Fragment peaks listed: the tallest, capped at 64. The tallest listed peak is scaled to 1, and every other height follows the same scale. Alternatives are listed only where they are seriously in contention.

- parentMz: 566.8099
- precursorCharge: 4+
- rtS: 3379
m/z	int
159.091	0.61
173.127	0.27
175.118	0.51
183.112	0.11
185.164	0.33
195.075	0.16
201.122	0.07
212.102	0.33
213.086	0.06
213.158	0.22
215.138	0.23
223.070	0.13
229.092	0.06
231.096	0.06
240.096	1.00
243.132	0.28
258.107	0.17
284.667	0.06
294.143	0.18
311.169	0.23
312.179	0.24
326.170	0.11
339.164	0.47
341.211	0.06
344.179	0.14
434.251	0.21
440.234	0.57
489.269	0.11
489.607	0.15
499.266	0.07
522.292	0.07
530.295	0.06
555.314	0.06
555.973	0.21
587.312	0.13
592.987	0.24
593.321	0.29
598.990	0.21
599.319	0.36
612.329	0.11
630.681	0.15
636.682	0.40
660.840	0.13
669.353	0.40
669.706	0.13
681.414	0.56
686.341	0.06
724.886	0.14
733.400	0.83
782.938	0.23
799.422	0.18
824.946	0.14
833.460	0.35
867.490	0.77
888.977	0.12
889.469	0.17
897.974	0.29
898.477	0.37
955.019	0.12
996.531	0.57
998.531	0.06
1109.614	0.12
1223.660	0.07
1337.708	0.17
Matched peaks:
* 159.09 = Imm-W
* 173.13 = internal TV-CO
* 175.12 = y1+
* 183.11 = internal TV-H2O
* 185.16 = internal VL-CO
* 201.12 = internal TV
* 213.09 = internal ET-H2O
* 213.16 = internal VL
* 215.14 = internal LE-CO
* 229.09 = internal NN
* 231.10 = internal ET
* 240.10 = b2-H2O+
* 243.13 = internal LE
* 258.11 = b2+
* 284.67 = y4++
* 312.18 = y2+
* 326.17 = internal LET-H2O
* 339.16 = b3-H2O+
* 341.21 = y5++
* 344.18 = internal LET
* 434.25 = y6++
* 440.23 = y3+
* 489.27 = y11+++
* 489.61 = y11+++ iso1
* 522.29 = y12+++
* 555.31 = y8++
* 555.97 = y13+++
* 598.99 = y14+++
* 612.33 = y9++
* 636.68 = y15+++
* 660.84 = y10-NH3++
* 669.35 = y10++
* 669.71 = y16+++
* 681.41 = y5+
* 724.89 = y11-NH3++
* 733.40 = y11++
* 782.94 = y12++
* 799.42 = b7+
* 824.95 = y13-NH3++
* 833.46 = y13++
* 867.49 = y6+
* 888.98 = y14-H2O++
* 889.47 = y14-NH3++
* 897.97 = y14++
* 898.48 = y14++ iso1
* 996.53 = y7+
* 1109.61 = y8+
* 1223.66 = y9+
* 1337.71 = y10+
Leading candidate: EQVLETVKNNIEWLKQHR
Certainty: 99%
Modifications: none; Elemental formula: C100H162N30O30; Theoretical neutral mass: 2263.2073 Da; Explained intensity: 84%; From protein: Glutamyl aminopeptidase (ENPEP, Q07075); Location: 926-943; Species: Homo sapiens; Observed mass: 2263.210 Da; Residues the ladder does not order: E1-Q2

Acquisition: The sample was sourced from Homo sapiens. Sample conditions: material: urine; method: MStern blot, Q Exactive, 75 min gradient, DDA. Proteins were subjected to digestion with trypsin. The data were collected using HCD fragmentation.